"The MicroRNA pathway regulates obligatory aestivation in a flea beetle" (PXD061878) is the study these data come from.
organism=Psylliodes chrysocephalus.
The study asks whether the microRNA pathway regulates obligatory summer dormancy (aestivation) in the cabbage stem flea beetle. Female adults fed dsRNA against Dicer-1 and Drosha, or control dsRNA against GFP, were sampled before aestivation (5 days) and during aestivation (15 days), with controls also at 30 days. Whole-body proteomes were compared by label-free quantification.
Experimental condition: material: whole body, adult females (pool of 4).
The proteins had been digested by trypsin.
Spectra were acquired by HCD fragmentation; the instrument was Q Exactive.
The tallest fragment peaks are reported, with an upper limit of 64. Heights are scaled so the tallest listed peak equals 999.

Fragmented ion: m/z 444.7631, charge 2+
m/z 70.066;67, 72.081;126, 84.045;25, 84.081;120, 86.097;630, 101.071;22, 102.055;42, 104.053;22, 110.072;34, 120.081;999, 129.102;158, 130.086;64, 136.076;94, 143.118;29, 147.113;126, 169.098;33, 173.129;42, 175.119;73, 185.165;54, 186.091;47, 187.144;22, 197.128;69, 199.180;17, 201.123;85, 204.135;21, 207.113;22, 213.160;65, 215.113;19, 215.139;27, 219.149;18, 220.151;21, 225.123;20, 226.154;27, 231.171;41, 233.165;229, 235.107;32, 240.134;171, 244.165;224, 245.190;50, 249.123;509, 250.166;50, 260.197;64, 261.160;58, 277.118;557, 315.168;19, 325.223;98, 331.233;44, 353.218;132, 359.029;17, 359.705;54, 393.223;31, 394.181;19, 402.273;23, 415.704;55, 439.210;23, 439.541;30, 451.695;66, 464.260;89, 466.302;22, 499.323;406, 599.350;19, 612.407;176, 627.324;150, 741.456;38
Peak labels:
147.113	y1 +K
260.197	y2 +I
331.233	y3 +A
402.273	y4 +A
499.323	y5 +P
250.166	y5^2+
612.407	y6 +I
741.456	y7 +E
277.118	b2 +FE
129.102	y1-H2O
130.086	y1-NH3
249.123	a2
169.098	PA internal
240.134	PAA internal
353.218	IPAA internal
70.066	imm. P
84.045	imm. E-H2O
84.081	imm. K-NH3
86.097	imm. L/I
102.055	imm. E
120.081	imm. F
Proposed peptide: FEIPAAIK
How sure: secure
Calculated monoisotopic mass: 887.5117 Da | Precursor error: -0.0 ppm | Intensity explained: 66% | Bonds covered: 7 of 7 | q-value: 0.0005 | Protein: long-chain-fatty-acid--CoA ligase (PSYICH_LOCUS6098, A0A9P0CQP0) | Location: 673-680 | Order not shown by the fragments: none